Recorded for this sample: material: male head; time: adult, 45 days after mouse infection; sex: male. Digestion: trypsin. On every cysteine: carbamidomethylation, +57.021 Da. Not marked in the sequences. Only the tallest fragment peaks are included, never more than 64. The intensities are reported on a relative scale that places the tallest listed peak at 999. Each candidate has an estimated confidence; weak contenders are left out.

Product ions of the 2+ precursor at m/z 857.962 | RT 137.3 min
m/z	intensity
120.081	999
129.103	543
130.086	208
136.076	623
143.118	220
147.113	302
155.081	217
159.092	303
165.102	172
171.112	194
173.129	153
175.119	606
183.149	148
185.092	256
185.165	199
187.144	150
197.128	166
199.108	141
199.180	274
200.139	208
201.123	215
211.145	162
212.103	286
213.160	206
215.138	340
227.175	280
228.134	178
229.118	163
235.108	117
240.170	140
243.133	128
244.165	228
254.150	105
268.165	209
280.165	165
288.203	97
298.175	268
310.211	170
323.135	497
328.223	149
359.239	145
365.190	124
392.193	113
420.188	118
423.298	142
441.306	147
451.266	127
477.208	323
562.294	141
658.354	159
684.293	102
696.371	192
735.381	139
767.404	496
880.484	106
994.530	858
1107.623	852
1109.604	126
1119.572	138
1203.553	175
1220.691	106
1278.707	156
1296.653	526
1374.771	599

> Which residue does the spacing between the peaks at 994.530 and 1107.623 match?
Gap of 113.093 observed, consistent with residue mass 113.084 for leucine or isoleucine (L/I).

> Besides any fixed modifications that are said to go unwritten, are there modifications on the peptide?
No, there is none to report.

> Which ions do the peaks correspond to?
y1 175.119, y2 288.203, y3 359.239, y6 696.371, y7 767.404, y8 880.484, y9 994.530, y10 1107.623, y11 1220.691, y13 1374.771, b3-H2O 323.135, b4-H2O 420.188, b5-H2O 477.208, a2 199.108, int(PGI) 268.165, Imm-Y 136.076

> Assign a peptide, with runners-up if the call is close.
EPNPGIINIASYSALR
Match confidence: 0.99

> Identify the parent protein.
Steroid dehydrogenase, putative (A0A3Q0KSS8), residues 206 to 221; it is shared, with other genes numbering 1.

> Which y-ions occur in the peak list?
y1, y2, y3, y6, y7, y8, y9, y10, y11 and y13.